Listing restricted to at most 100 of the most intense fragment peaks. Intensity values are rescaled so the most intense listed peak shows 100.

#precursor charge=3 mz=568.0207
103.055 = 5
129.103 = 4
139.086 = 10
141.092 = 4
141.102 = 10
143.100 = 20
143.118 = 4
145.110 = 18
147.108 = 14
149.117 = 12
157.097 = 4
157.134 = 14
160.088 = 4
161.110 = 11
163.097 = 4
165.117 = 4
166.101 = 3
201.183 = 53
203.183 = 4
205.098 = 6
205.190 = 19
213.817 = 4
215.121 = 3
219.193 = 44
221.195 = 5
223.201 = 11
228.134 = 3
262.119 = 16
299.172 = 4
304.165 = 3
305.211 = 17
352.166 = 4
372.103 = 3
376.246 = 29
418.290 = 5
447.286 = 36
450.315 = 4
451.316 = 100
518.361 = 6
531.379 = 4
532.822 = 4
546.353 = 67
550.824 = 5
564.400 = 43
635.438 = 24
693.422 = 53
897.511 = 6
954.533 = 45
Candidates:
  [+304.2054]-AAVFFGGLAIK[+304.2054] (confidence 99%)
Modified residues: an iTRAQ 8-plex tag on the N-terminus and an iTRAQ 8-plex tag on K11 | Molecular formula: C68[13C]14H132N18[15N]2O18 | Monoisotopic mass: 1701.0439 Da | Mass error: -2.1 ppm | Share of listed intensity explained: 59% | Bond coverage: 9 of 10 | Precursor neutral mass: 1701.040 Da
Annotated peaks:
205.098 internal FG
228.134 internal GGL
262.119 internal FGG
299.172 internal GGLA
305.211 cleaved tag
352.166 internal FFG
376.246 b1
447.286 b2
451.316 y1
518.361 a3
546.353 b3
564.400 y2
635.438 y3
693.422 b4
897.511 b6
954.533 b7

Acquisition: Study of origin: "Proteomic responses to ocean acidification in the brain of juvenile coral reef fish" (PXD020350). The sample originates from Acanthochromis polyacanthus. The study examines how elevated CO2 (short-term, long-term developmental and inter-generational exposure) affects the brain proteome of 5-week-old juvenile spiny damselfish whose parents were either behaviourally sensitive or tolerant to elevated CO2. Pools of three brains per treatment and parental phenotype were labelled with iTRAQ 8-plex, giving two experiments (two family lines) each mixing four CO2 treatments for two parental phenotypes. Sample conditions: material: whole brain; time: juvenile, 5 weeks old; extract: protein, tryptic peptides, SCX fractionated; mixed channels: control and elevated CO2 (short-term, long-term, inter-generational) for sensitive and tolerant parental phenotypes. The protease used was trypsin. These spectra were measured on Q Exactive HF.